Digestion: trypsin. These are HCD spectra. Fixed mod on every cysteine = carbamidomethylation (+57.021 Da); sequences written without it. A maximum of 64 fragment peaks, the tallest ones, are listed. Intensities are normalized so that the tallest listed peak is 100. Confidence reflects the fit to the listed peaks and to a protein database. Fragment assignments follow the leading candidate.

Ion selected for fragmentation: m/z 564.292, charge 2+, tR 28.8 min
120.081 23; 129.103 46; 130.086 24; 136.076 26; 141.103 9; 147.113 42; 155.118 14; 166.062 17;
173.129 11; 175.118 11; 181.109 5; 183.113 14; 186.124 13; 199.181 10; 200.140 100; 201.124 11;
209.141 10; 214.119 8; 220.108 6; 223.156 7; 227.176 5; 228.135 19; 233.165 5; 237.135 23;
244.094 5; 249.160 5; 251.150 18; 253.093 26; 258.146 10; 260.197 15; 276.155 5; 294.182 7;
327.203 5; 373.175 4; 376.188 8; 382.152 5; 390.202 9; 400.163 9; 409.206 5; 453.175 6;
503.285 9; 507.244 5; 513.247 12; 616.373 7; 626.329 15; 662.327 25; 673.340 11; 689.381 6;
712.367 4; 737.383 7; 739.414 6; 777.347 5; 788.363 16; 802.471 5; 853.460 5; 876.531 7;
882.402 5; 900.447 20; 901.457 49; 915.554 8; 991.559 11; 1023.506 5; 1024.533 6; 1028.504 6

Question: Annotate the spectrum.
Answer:
147.113 y1 +K
294.182 y2 +F
409.206 y3 +D
737.383 y6 +NTI
900.447 y7 +Y
228.135 b2 +NI
129.103 y1-H2O
130.086 y1-NH3
200.140 a2
376.188 int(IDF)
120.081 Imm-F
136.076 Imm-Y

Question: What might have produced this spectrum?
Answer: {"NIYNTIDFK": "99%"}
Further peaks fit a co-eluting peptide: HDFLLLNEK [z=2] - b2 253.093, y2 276.155, y3 390.202, b3 400.163, y4 503.285, b4 513.247, b5 626.329, b6 739.414, b7 853.460